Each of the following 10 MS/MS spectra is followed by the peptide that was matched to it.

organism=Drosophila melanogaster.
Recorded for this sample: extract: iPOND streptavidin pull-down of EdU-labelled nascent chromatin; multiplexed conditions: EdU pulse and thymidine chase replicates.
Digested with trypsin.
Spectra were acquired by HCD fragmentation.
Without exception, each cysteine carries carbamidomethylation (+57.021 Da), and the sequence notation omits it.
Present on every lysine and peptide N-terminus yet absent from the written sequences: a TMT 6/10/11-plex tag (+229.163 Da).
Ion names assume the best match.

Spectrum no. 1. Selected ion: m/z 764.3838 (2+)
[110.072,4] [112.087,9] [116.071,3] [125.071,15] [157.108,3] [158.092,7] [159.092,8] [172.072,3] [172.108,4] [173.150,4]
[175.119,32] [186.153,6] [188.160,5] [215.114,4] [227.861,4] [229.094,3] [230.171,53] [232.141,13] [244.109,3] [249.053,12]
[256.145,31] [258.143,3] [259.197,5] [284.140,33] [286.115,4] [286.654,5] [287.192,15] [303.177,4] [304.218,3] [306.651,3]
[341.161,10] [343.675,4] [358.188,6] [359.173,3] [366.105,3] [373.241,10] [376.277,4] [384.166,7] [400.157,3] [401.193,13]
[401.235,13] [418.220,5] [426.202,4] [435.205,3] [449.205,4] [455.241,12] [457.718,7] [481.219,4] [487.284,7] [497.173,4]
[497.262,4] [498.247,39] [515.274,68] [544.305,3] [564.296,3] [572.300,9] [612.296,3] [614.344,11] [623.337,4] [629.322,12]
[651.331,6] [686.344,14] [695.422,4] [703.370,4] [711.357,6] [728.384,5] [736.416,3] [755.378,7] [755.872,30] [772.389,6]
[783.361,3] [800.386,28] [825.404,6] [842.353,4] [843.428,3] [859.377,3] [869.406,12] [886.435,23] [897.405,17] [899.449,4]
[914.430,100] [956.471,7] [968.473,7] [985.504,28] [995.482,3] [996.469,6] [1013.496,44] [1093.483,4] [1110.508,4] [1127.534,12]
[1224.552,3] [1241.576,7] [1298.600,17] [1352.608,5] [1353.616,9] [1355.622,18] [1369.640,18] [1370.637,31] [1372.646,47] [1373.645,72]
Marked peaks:
| m/z | ion |
|---|---|
| 175.119 | y1 |
| 232.141 | y2 |
| 418.220 | y3 |
| 614.344 | y5 |
| 728.384 | y6 |
| 899.449 | y8 |
| 956.471 | y9 |
| 1127.534 | y11 |
| 1241.576 | y12 |
| 287.192 | b1 |
| 401.235 | b2 |
| 515.274 | b3 |
| 572.300 | b4 |
| 629.322 | b5 |
| 686.344 | b6 |
| 800.386 | b7 |
| 914.430 | b8 |
| 1013.496 | b9 |
| 157.108 | y1-H2O |
| 158.092 | y1-NH3 |
| 215.114 | y2-NH3 |
| 401.193 | y3-NH3 |
| 497.262 | y4-H2O |
| 711.357 | y6-NH3 |
| 825.404 | y7-NH3 |
| 1110.508 | y11-NH3 |
| 1224.552 | y12-NH3 |
| 498.247 | b3-NH3 |
| 612.296 | b5-NH3 |
| 783.361 | b7-NH3 |
| 897.405 | b8-NH3 |
| 995.482 | b9-H2O |
| 996.469 | b9-NH3 |
| 259.197 | a1 |
| 373.241 | a2 |
| 487.284 | a3 |
| 544.305 | a4 |
| 772.389 | a7 |
| 886.435 | a8 |
| 985.504 | a9 |
| 755.378 | p-H2O 2+ |
| 755.872 | p-NH3 2+ |
| 172.072 | NG internal |
| 229.094 | NN internal |
| 244.109 | WG internal |
| 256.145 | PW-CO internal |
| 284.140 | PW internal |
| 286.115 | NNG internal |
| 341.161 | PWG internal |
| 112.087 | imm R-NH3 |
| 159.092 | imm W |
| 230.171 | whole tag |
What it could be:
1) GNNGGGNNVPWGR, firm, 99%
Elemental formula: C61[13C]4H99N22[15N]O20
Observed mass: 1526.753 Da

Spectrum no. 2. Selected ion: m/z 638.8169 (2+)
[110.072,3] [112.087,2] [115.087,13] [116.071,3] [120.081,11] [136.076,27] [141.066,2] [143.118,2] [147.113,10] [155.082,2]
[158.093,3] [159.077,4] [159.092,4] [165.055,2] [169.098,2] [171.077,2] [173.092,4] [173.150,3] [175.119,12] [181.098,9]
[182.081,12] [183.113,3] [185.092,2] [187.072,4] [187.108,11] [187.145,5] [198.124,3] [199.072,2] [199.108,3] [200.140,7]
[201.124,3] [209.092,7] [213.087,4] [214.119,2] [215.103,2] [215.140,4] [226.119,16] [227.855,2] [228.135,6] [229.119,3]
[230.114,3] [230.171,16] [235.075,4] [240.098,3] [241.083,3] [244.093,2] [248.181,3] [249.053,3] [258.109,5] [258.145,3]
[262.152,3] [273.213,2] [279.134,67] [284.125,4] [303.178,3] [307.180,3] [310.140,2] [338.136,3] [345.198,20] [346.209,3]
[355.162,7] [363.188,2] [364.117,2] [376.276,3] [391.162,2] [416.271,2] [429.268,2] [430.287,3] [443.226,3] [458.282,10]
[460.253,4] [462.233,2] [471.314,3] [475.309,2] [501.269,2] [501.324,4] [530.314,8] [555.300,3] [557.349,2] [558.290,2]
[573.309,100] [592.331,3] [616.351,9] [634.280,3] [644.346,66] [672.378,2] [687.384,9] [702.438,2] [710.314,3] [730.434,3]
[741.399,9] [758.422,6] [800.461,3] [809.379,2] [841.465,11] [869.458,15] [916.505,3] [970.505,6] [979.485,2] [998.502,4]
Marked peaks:
| m/z | ion |
|---|---|
| 182.081 | y1 |
| 279.134 | y2 |
| 345.198 | b1 |
| 458.282 | b2 |
| 573.309 | b3 |
| 644.346 | b4 |
| 741.399 | b5 |
| 869.458 | b6 |
| 998.502 | b7 |
| 555.300 | b3-H2O |
| 430.287 | a2 |
| 616.351 | a4 |
| 841.465 | a6 |
| 970.505 | a7 |
| 159.077 | DA-CO internal |
| 169.098 | AP internal |
| 187.072 | DA internal |
| 198.124 | PQ-CO internal |
| 201.124 | LD-CO internal |
| 226.119 | PQ internal |
| 229.119 | LD internal |
| 230.114 | QE-CO internal |
| 240.098 | QE-H2O internal |
| 258.109 | QE internal |
| 284.125 | DAP internal |
| 355.162 | PQE internal |
| 136.076 | imm Y |
| 230.171 | whole tag |
What it could be:
1) DLDAPQEPY, firm, 99%
Elemental formula: C54[13C]4H86N11[15N]O20
Observed mass: 1275.619 Da

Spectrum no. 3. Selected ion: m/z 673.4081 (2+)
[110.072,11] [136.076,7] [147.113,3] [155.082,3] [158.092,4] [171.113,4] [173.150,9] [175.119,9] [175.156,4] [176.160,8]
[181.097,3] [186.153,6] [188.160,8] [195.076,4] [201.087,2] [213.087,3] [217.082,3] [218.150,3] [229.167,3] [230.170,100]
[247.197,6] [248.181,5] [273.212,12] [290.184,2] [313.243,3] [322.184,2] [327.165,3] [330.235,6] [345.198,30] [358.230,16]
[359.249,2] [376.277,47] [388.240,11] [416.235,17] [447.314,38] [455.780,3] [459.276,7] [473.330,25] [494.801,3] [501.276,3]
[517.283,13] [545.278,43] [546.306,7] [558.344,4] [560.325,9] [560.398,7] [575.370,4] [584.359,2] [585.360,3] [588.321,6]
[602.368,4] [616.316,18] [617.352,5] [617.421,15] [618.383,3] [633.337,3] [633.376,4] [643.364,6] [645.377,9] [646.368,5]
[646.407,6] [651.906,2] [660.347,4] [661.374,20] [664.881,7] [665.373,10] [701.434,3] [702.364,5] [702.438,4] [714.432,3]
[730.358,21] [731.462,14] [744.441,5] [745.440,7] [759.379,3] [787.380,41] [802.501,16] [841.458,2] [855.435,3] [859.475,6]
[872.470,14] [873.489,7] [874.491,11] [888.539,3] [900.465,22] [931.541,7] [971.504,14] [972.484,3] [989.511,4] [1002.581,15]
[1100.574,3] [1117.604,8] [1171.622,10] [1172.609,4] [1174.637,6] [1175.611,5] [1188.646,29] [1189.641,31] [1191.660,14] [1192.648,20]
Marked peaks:
| m/z | ion |
|---|---|
| 376.277 | y1 |
| 473.330 | y2 |
| 602.368 | y3 |
| 701.434 | y4 |
| 494.801 | y7 2+ |
| 358.230 | b1 |
| 459.276 | b2 |
| 546.306 | b3 |
| 645.377 | b4 |
| 744.441 | b5 |
| 873.489 | b6 |
| 359.249 | y1-NH3 |
| 584.359 | y3-H2O |
| 330.235 | a1 |
| 230.170 | whole tag |
What it could be:
1) QTSVVEPK, good, 90%
Elemental formula: C54[13C]8H106N12[15N]2O18
Observed mass: 1344.802 Da

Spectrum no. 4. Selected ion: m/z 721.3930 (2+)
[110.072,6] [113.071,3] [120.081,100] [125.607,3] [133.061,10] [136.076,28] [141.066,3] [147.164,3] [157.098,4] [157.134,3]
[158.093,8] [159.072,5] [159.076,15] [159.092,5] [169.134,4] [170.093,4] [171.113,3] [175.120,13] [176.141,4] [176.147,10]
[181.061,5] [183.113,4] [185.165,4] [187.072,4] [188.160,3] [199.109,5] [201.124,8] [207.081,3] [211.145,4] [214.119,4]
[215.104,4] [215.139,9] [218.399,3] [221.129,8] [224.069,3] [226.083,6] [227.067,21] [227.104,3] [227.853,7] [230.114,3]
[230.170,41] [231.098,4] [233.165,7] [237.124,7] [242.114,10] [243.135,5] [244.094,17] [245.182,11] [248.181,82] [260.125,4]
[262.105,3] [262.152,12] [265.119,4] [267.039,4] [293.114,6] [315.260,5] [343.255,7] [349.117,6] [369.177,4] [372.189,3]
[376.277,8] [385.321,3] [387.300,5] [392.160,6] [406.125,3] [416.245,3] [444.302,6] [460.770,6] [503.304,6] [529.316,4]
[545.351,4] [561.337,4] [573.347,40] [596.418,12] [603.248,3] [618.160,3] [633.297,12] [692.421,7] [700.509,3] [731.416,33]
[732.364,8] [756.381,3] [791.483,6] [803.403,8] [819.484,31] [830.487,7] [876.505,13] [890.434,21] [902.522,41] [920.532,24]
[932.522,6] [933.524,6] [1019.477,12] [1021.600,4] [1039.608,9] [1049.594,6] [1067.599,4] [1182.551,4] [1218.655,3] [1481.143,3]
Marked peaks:
| m/z | ion |
|---|---|
| 133.061 | y1 |
| 262.105 | y2 |
| 343.255 | b1 |
| 444.302 | b2 |
| 573.347 | b3 |
| 819.484 | b5 |
| 920.532 | b6 |
| 1067.599 | b7 |
| 244.094 | y2-H2O |
| 902.522 | b6-H2O |
| 1049.594 | b7-H2O |
| 315.260 | a1 |
| 545.351 | a3 |
| 791.483 | a5 |
| 1039.608 | a7 |
| 120.081 | imm F |
| 230.170 | whole tag |
What it could be:
1) LTEFVTFLEN, firm, 99%
Elemental formula: C65[13C]4H105N12[15N]O20
Observed mass: 1440.771 Da

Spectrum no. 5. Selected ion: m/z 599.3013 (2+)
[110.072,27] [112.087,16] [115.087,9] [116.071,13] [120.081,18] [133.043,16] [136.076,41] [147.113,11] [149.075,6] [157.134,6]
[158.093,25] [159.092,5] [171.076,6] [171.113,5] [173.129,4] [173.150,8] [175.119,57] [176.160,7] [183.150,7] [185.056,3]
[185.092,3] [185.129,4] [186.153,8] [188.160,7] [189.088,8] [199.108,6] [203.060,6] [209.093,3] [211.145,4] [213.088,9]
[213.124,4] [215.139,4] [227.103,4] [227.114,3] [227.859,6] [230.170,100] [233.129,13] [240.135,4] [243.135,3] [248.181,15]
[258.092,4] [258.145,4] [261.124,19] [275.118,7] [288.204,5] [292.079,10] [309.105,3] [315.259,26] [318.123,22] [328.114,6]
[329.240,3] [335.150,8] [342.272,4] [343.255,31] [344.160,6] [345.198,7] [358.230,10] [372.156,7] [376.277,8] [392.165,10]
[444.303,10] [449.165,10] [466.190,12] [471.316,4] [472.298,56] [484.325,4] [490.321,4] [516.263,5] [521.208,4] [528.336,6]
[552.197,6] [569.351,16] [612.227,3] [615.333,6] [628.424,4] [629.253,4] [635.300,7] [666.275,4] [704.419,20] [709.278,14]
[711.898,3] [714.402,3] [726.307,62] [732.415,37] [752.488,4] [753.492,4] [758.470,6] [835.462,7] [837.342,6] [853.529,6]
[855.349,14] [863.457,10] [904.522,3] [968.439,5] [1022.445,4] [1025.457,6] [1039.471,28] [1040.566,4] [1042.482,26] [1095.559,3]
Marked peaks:
| m/z | ion |
|---|---|
| 175.119 | y1 |
| 335.150 | y2 |
| 466.190 | y3 |
| 629.253 | y4 |
| 726.307 | y5 |
| 855.349 | y6 |
| 343.255 | b1 |
| 472.298 | b2 |
| 569.351 | b3 |
| 732.415 | b4 |
| 863.457 | b5 |
| 158.093 | y1-NH3 |
| 318.123 | y2-NH3 |
| 449.165 | y3-NH3 |
| 612.227 | y4-NH3 |
| 709.278 | y5-NH3 |
| 837.342 | y6-H2O |
| 714.402 | b4-H2O |
| 315.259 | a1 |
| 444.303 | a2 |
| 704.419 | a4 |
| 835.462 | a5 |
| 199.108 | EP-CO internal |
| 209.093 | EP-H2O internal |
| 227.103 | EP internal |
| 233.129 | PY-CO internal |
| 261.124 | PY internal |
| 292.079 | MC internal |
| 392.165 | PYM internal |
| 521.208 | EPYM internal |
| 552.197 | PYMC internal |
| 112.087 | imm R-NH3 |
| 133.043 | imm C(cam) |
| 136.076 | imm Y |
| 230.170 | whole tag |
What it could be:
1) IEPYMCR, firm, 99%
Elemental formula: C49[13C]4H85N12[15N]O14S2
Observed mass: 1196.588 Da

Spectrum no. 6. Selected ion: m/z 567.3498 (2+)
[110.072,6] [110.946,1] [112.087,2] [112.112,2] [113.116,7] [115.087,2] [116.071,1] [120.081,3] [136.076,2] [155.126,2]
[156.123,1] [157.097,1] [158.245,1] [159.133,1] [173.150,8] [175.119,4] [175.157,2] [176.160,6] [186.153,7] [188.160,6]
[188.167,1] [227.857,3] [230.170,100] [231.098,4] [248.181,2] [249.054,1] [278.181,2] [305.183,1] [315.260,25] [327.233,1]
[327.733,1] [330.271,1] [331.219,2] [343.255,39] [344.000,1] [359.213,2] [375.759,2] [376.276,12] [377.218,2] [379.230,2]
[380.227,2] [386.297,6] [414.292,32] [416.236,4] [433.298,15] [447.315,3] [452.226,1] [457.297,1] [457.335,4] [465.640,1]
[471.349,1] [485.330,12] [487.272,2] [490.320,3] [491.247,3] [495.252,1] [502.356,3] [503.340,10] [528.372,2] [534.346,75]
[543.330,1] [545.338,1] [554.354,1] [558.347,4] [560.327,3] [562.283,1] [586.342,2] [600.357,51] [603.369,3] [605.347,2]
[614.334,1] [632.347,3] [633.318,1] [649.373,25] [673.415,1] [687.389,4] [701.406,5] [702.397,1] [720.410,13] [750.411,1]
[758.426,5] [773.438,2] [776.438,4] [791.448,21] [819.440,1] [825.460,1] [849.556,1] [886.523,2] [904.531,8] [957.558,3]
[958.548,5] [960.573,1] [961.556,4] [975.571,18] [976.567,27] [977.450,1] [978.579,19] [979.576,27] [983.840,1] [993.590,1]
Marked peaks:
| m/z | ion |
|---|---|
| 376.276 | y1 |
| 433.298 | y2 |
| 534.346 | y3 |
| 649.373 | y4 |
| 720.410 | y5 |
| 791.448 | y6 |
| 343.255 | b1 |
| 414.292 | b2 |
| 485.330 | b3 |
| 600.357 | b4 |
| 701.406 | b5 |
| 758.426 | b6 |
| 632.347 | y4-NH3 |
| 702.397 | y5-H2O |
| 773.438 | y6-H2O |
| 315.260 | a1 |
| 386.297 | a2 |
| 457.335 | a3 |
| 558.347 | p-H2O 2+ |
| 230.170 | whole tag |
What it could be:
1) LAADTGK, firm, 99%
Elemental formula: C44[13C]8H90N10[15N]2O15
Observed mass: 1132.685 Da

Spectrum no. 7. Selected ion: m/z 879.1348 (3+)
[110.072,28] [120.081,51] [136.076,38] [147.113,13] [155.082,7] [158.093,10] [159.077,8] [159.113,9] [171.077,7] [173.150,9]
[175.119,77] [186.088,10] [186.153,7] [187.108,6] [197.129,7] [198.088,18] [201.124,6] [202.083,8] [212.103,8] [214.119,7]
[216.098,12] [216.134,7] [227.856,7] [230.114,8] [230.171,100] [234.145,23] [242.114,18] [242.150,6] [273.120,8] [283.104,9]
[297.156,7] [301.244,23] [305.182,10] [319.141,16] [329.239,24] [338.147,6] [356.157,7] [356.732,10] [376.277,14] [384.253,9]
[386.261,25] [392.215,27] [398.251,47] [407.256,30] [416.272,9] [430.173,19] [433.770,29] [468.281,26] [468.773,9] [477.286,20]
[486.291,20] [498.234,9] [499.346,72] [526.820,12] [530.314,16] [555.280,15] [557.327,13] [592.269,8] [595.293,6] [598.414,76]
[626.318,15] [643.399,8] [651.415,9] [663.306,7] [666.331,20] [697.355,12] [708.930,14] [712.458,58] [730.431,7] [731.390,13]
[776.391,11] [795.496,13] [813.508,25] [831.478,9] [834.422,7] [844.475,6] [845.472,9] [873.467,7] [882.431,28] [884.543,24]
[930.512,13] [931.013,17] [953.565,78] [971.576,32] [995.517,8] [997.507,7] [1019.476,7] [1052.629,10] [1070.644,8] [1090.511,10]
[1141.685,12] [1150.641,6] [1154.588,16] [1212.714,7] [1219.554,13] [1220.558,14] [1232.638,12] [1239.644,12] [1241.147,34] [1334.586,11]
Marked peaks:
| m/z | ion |
|---|---|
| 175.119 | y1 |
| 592.269 | y5 |
| 663.306 | y6 |
| 776.391 | y7 |
| 1019.476 | y9 |
| 1090.511 | y10 |
| 1219.554 | y11 |
| 1334.586 | y12 |
| 329.239 | b1 |
| 416.272 | b2 |
| 530.314 | b3 |
| 643.399 | b4 |
| 730.431 | b5 |
| 831.478 | b6 |
| 651.415 | b8 2+ |
| 708.930 | b9 2+ |
| 930.512 | b13 2+ |
| 158.093 | y1-NH3 |
| 273.120 | y2-NH3 |
| 301.244 | a1 |
| 873.467 | p-NH3 3+ |
| 230.171 | whole tag |
| 931.013 | b13 2+ isotope |
| 1220.558 | y11 isotope |
What it could be:
1) VSNLSTLKDEANELASNTDR, firm, 99%
Elemental formula: C104[13C]8H189N29[15N]2O41
Observed mass: 2634.383 Da

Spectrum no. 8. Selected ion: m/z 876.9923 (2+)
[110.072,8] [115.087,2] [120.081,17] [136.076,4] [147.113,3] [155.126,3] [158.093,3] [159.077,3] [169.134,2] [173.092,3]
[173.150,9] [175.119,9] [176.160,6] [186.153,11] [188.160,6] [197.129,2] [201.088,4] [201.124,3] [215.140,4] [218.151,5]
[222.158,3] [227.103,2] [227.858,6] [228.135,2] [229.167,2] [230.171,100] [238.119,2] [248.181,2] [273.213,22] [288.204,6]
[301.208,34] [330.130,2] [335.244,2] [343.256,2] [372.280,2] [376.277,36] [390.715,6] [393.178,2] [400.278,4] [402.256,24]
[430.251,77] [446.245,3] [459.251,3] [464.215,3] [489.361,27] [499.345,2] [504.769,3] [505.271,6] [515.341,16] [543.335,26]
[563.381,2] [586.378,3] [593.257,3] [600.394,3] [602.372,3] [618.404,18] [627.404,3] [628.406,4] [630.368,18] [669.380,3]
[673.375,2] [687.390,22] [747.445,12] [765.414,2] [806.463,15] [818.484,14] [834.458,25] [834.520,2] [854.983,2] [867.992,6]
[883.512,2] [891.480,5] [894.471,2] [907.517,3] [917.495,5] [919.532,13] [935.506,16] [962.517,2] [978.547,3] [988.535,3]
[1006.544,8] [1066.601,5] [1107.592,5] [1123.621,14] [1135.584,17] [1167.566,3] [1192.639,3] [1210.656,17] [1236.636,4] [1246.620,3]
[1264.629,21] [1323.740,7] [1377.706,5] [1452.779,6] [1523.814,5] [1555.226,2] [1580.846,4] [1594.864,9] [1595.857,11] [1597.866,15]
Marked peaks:
| m/z | ion |
|---|---|
| 376.277 | y1 |
| 489.361 | y2 |
| 618.404 | y3 |
| 747.445 | y4 |
| 818.484 | y5 |
| 919.532 | y6 |
| 1066.601 | y7 |
| 1123.621 | y8 |
| 1210.656 | y9 |
| 1323.740 | y10 |
| 1452.779 | y11 |
| 301.208 | b1 |
| 430.251 | b2 |
| 543.335 | b3 |
| 630.368 | b4 |
| 687.390 | b5 |
| 834.458 | b6 |
| 935.506 | b7 |
| 1006.544 | b8 |
| 1135.584 | b9 |
| 1264.629 | b10 |
| 1377.706 | b11 |
| 600.394 | y3-H2O |
| 1192.639 | y9-H2O |
| 669.380 | b5-H2O |
| 917.495 | b7-H2O |
| 988.535 | b8-H2O |
| 1246.620 | b10-H2O |
| 273.213 | a1 |
| 402.256 | a2 |
| 515.341 | a3 |
| 602.372 | a4 |
| 806.463 | a6 |
| 907.517 | a7 |
| 978.547 | a8 |
| 1107.592 | a9 |
| 1236.636 | a10 |
| 867.992 | p-H2O 2+ |
| 173.092 | TA internal |
| 201.088 | AE internal |
| 201.124 | IS internal |
| 330.130 | AEE internal |
| 393.178 | SGFT internal |
| 120.081 | imm F |
| 230.171 | whole tag |
What it could be:
1) AEISGFTAEELK, firm, 99%
Elemental formula: C73[13C]8H131N15[15N]2O25
Observed mass: 1751.970 Da

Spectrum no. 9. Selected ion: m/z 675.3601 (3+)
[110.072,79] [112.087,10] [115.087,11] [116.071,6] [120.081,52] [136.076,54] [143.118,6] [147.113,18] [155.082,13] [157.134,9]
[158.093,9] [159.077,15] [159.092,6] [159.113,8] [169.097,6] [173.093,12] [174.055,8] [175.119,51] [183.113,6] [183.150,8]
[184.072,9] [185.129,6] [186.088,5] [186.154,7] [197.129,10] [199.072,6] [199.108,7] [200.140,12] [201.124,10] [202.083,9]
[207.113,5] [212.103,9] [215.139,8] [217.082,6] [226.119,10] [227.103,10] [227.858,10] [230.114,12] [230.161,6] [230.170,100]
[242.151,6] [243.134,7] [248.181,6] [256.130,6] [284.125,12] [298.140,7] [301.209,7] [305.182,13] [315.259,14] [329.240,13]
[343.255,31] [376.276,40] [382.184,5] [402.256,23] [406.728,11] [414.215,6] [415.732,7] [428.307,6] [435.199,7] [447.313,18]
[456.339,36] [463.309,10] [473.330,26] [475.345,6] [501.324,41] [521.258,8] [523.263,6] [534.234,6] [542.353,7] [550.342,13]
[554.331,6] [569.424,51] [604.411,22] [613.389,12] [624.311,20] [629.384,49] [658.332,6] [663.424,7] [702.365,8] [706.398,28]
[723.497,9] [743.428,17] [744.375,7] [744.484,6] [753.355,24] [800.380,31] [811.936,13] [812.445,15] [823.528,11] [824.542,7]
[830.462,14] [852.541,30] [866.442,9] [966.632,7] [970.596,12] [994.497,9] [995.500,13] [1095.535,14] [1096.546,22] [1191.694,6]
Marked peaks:
| m/z | ion |
|---|---|
| 175.119 | y1 |
| 523.263 | y4 |
| 624.311 | y5 |
| 753.355 | y6 |
| 866.442 | y7 |
| 994.497 | y9 |
| 301.209 | b1 |
| 402.256 | b2 |
| 501.324 | b3 |
| 629.384 | b4 |
| 743.428 | b5 |
| 830.462 | b6 |
| 158.093 | y1-NH3 |
| 435.199 | y3-NH3 |
| 812.445 | b6-H2O |
| 473.330 | a3 |
| 212.103 | TGA-H2O internal |
| 230.114 | TGA internal |
| 242.151 | GAL internal |
| 112.087 | imm R-NH3 |
| 136.076 | imm Y |
| 230.170 | whole tag |
What it could be:
1) ATVQNSVTGALETANYR, firm, 99%
Elemental formula: C83[13C]4H143N24[15N]O30
Observed mass: 2023.058 Da

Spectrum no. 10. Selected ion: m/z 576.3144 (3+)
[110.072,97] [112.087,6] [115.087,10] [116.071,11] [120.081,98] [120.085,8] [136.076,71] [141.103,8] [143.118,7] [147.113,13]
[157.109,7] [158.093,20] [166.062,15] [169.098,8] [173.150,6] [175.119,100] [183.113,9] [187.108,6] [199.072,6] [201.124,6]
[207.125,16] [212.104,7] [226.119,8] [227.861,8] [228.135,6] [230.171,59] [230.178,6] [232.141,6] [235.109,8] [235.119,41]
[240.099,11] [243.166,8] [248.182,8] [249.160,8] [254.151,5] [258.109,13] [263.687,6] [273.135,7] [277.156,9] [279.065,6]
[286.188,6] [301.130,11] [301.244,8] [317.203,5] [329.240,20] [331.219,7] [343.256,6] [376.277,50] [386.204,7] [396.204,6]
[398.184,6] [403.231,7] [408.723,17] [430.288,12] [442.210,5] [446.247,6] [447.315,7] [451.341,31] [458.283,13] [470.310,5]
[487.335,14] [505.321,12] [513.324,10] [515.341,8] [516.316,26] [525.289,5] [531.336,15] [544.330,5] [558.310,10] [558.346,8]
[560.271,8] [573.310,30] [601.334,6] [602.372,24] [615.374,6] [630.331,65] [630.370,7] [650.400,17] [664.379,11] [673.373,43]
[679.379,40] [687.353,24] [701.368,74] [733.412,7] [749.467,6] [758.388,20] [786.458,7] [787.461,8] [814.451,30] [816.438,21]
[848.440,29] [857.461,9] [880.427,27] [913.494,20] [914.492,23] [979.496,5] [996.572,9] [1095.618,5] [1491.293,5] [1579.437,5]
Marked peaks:
| m/z | ion |
|---|---|
| 175.119 | y1 |
| 403.231 | y3 |
| 516.316 | y4 |
| 679.379 | y5 |
| 816.438 | y6 |
| 408.723 | y6 2+ |
| 913.494 | y7 |
| 329.240 | b1 |
| 458.283 | b2 |
| 573.310 | b3 |
| 630.331 | b4 |
| 701.368 | b5 |
| 814.451 | b6 |
| 157.109 | y1-H2O |
| 158.093 | y1-NH3 |
| 386.204 | y3-NH3 |
| 301.244 | a1 |
| 430.288 | a2 |
| 673.373 | a5 |
| 786.458 | a6 |
| 207.125 | PH-CO internal |
| 235.119 | PH internal |
| 249.160 | YL-CO internal |
| 273.135 | HY-CO internal |
| 277.156 | YL internal |
| 301.130 | HY internal |
| 398.184 | PHY internal |
| 110.072 | imm H |
| 112.087 | imm R-NH3 |
| 136.076 | imm Y |
| 230.171 | whole tag |
| 914.492 | y7 isotope |
What it could be:
1) VEDGALPHYLLDR, firm, 99%
Elemental formula: C75[13C]4H124N19[15N]O23
Observed mass: 1725.921 Da